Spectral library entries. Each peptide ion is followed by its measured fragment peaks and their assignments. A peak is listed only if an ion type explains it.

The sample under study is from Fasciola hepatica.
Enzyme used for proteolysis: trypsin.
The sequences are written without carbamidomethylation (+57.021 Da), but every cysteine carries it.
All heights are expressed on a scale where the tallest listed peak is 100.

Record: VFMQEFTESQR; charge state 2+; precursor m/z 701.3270
219.152 34 a2
247.141 31 b2
303.180 10 y2
390.213 24 y3
519.257 20 y4
620.295 34 y5
767.364 100 y6
879.398 16 y7-NH3
1007.461 11 y8-NH3
1024.473 64 y8
1138.482 9 y9-NH3
1155.487 10 y9
Estimated confidence: 99%